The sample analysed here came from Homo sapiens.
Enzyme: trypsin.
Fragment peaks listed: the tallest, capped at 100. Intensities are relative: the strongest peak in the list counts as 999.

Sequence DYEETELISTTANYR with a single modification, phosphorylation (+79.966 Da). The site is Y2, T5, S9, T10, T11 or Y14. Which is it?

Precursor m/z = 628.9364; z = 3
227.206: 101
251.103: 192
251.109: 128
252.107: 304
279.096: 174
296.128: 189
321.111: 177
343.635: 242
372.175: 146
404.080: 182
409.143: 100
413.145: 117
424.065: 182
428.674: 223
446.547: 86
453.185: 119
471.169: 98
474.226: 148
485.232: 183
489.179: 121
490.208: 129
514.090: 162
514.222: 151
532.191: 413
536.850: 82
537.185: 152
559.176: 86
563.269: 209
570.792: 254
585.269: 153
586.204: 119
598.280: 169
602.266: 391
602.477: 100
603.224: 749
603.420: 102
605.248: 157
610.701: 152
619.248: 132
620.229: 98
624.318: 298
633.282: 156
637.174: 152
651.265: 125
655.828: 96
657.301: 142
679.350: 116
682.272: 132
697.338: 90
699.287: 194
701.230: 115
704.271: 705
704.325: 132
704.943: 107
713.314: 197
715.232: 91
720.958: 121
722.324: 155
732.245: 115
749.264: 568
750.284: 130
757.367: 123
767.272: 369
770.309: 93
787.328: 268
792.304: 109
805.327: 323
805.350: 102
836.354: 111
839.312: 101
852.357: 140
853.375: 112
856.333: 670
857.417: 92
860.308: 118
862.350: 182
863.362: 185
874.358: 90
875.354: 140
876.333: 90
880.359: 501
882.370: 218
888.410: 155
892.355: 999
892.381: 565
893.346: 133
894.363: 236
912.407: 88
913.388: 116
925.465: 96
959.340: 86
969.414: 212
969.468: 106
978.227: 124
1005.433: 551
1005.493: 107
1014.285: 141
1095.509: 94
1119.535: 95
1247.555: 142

The evidence from y3 at 532.191 and y4 at 603.224 fits Y14 and not T11. The observation of y3 at 532.191, y4 at 603.224 and y5 at 704.271 is consistent with Y14 and inconsistent with T10. The ions y3 at 532.191, y4 at 603.224 and y5 at 704.271 fit Y14 and not S9. Y14 is the site: DYEETELISTTANY(ph)R.

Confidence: confident
Annotated peaks: 251.10 a2, 279.10 b2, 343.64 y5-H2O 2+, 489.18 int EETE, 532.19 y3, 537.19 b4, 586.20 y4-NH3, 603.22 y4, 620.23 b5-H2O, 704.27 y5, 749.26 b6-H2O, 767.27 b6, 787.33 y6-H2O, 805.33 y6, 852.36 a7, 862.35 b7-H2O, 863.36 b7-H2O isotope, 874.36 y7-H2O, 880.36 b7, 892.36 y7, 1005.43 y8, 1247.56 y10